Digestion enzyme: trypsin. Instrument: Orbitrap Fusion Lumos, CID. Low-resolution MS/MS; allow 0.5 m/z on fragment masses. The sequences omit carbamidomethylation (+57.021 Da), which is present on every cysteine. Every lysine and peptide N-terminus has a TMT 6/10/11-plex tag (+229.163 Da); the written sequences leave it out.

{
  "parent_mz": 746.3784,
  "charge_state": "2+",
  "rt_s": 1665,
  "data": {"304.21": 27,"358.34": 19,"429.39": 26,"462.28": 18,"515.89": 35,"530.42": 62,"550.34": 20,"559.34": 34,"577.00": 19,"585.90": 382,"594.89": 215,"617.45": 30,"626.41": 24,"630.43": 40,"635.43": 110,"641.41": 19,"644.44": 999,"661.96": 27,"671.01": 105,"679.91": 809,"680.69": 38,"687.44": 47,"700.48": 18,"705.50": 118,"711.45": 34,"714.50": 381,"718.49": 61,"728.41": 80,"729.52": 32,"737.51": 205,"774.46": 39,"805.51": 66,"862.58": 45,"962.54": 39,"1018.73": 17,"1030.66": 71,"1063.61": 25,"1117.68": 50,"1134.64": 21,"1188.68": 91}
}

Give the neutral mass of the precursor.
By the relation M = (m/z − 1.00728) × 2, M is 1490.742 Da.

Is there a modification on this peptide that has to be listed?
Negative.

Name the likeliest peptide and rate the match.
QATSTSGPASAVAD, firm

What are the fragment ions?
304.21 y3, 358.34 b1, 429.39 b2, 462.28 y5, 530.42 b3, 617.45 b4, 630.43 y7, 687.44 y8, 700.48 b5-H2O, 718.49 b5, 737.51 precursor-H2O²⁺, 774.46 y9, 805.51 b6, 862.58 b7, 962.54 y11, 1030.66 b9, 1063.61 y12, 1117.68 b10, 1134.64 y13, 1188.68 b11

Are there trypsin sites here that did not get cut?
It has none.